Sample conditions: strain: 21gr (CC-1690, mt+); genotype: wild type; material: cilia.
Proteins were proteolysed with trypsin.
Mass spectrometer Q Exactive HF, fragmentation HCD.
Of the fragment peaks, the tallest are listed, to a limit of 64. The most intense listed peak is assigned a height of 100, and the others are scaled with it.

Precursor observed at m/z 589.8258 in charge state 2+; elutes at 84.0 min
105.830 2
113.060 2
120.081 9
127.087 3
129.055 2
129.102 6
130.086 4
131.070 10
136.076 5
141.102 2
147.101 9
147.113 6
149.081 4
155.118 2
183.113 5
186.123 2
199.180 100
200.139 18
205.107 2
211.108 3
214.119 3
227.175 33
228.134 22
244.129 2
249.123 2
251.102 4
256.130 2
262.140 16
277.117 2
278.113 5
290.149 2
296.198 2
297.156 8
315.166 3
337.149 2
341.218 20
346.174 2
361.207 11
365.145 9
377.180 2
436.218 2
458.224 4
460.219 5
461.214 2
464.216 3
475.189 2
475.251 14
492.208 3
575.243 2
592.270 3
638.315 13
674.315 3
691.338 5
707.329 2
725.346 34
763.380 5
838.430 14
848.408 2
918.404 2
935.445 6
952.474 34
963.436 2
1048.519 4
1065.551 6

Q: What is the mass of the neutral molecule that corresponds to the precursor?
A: 1177.637 Da. Working: subtract the proton mass 1.00728 from the m/z, then multiply by 2.

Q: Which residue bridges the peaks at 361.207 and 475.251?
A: The peaks are 114.044 apart, matching asparagine (N) with residue mass 114.043.

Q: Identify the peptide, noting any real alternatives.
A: LLNLSYNVDK, probability 99%

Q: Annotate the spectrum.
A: 199.180 -> a2; 952.474 -> y8; 725.346 -> y6; 227.175 -> b2; 228.134 -> int LN; 341.218 -> b3; 200.139 -> int LN-CO; 262.140 -> y2; 475.251 -> y4; 838.430 -> y7; 638.315 -> y5; 361.207 -> y3; 365.145 -> int SYN; 297.156 -> int NLS-H2O; 147.113 -> y1; 935.445 -> y8-NH3; 129.102 -> y1-H2O; 1065.551 -> y9; 278.113 -> int YN; 136.076 -> Imm-Y; 130.086 -> y1-NH3; 251.102 -> int SY; 458.224 -> y4-NH3; 315.166 -> int NLS; 464.216 -> int SYNV; 214.119 -> int NV; 492.208 -> int YNVD; 186.123 -> int NV-CO; 707.329 -> y6-H2O; 244.129 -> y2-H2O; 377.180 -> int YNV

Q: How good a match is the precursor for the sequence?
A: The calculated value is m/z 589.8244, and the resulting error is +2.3 ppm.

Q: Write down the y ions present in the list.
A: y1, y2, y3, y4, y5, y6, y7, y8 and y9.

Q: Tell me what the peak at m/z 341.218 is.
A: The peak at m/z 341.218 is assigned to b3, which represents the first 3 residues (LLN), charge 1+.